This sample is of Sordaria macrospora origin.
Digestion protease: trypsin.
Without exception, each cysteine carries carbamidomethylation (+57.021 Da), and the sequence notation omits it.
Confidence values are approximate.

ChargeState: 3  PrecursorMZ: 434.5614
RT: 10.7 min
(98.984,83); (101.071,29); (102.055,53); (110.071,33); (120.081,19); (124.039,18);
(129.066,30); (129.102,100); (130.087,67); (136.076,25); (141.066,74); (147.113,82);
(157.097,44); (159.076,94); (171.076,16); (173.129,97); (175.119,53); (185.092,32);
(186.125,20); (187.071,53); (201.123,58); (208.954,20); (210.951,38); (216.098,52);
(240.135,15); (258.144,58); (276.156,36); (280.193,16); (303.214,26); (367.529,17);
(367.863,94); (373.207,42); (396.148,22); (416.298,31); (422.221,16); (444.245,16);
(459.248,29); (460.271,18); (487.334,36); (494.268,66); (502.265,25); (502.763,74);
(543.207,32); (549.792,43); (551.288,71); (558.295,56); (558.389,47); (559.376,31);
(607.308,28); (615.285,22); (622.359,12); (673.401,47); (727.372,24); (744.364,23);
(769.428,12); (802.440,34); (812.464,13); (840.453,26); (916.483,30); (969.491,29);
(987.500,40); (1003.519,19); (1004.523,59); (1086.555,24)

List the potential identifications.
  GEQLREEAIEK 99%

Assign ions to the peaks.
m/z 101.071: Imm-Q
m/z 102.055: Imm-E
m/z 129.102: y1-H2O
m/z 130.087: y1-NH3
m/z 147.113: y1
m/z 159.076: a2
m/z 187.071: b2
m/z 258.144: y2-H2O
m/z 276.156: y2
m/z 460.271: y4
m/z 549.792: y9-NH3^2+
Probably mixed in: LSPSNEDAAIKR, charge 3, m/z 434.23; its peaks: y1 175.119, b2 201.123, y2 303.214, y3 416.298, y4 487.334, y6 673.401, y7 802.440, y8 916.483, y9 1003.519